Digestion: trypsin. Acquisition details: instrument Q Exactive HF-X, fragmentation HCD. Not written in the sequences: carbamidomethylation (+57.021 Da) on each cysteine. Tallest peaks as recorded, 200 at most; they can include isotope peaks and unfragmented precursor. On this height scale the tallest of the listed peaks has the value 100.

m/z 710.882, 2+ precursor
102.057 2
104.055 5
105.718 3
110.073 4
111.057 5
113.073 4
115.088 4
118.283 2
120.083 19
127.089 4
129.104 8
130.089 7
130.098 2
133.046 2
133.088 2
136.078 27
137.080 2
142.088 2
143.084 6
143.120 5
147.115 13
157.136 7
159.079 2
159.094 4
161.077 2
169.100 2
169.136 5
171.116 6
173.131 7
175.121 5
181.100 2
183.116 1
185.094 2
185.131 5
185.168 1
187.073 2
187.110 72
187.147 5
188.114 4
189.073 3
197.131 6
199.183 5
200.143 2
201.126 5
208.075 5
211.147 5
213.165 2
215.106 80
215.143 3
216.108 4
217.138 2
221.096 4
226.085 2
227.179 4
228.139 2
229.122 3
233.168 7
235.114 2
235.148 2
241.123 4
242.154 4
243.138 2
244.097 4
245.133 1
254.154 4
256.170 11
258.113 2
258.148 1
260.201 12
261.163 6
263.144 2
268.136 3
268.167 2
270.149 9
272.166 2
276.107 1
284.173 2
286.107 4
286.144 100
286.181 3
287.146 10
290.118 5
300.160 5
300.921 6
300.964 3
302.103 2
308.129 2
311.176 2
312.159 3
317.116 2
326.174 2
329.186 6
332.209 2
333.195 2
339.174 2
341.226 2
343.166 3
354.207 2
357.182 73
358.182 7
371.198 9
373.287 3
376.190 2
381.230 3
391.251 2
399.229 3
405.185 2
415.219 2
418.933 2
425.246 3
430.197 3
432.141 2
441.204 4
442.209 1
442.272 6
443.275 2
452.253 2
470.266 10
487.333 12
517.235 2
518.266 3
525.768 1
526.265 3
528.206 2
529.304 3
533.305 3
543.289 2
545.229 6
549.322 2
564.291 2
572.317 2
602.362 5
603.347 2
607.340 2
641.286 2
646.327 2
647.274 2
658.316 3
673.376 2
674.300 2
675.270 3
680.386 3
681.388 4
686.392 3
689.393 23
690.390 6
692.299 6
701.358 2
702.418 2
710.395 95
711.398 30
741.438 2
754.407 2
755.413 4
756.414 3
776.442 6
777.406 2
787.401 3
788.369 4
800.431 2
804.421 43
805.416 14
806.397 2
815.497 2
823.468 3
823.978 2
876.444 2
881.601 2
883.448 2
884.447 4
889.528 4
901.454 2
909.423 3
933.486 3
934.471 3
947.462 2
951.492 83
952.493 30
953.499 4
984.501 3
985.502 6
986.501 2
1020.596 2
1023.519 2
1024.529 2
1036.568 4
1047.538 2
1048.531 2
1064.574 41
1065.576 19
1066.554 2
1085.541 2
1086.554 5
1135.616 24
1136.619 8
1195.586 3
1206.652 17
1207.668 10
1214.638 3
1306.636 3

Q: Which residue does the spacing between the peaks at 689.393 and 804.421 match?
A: Gap 115.028: aspartate (D), residue mass 115.027.

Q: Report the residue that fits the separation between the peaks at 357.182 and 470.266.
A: Subtraction gives 113.084, which matches the residue mass of leucine or isoleucine (L/I) (113.084).

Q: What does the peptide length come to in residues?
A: A total of 13 residues.

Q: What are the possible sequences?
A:
- DVAALFDSDNLLK [very strong]

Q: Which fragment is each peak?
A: 286.144 b3, 951.492 y8, 215.106 b2, 357.182 b4, 187.110 a2, 804.421 y7, 1064.574 y9, 952.493 y8 isotope, 1135.616 y10, 689.393 y6, 1065.576 y9 isotope, 120.083 immonium F, 1206.652 y11, 147.115 y1, 260.201 y2, 487.333 y4, 256.170 internal AAL, 470.266 b5, 287.146 b3 isotope, 1136.619 y10 isotope, 129.104 y1-H2O, 157.136 internal AL-CO, 233.168 internal LF-CO, 358.182 b4 isotope, 130.089 y1-NH3, 329.186 a4, 442.272 a5, 171.116 internal VA, 261.163 internal LF, 143.084 internal AA, 199.183 internal LL-CO, 143.120 internal VA-CO, 185.131 internal AL, 602.362 y5, 953.499 y8 2nd isotope, 242.154 internal VAA, 216.108 b2 isotope, 115.088 internal AA-CO, 188.114 a2 isotope, 227.179 internal LL, 373.287 y3, 934.471 y8-NH3, 343.166 internal DNL, 430.197 internal SDNL, 933.486 y8-H2O, 787.401 y7-NH3, 268.136 b3-H2O, 432.141 internal DSDN, 317.116 internal SDN, 341.226 internal NLL, 200.143 internal NL-CO, 443.275 a5 isotope, 339.174 b4-H2O, 376.190 internal LFD, 452.253 b5-H2O, 228.139 internal NL, 258.148 a3

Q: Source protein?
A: Uncharacterized protein (CNY62_05365, A0A1D2LNG6, Brochothrix thermosphacta), residues 72 to 84.

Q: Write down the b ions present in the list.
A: b2, b3, b4 and b5.

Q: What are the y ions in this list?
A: y1, y2, y3, y4, y5, y6, y7, y8, y9, y10 and y11.

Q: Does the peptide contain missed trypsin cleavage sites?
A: No site was missed.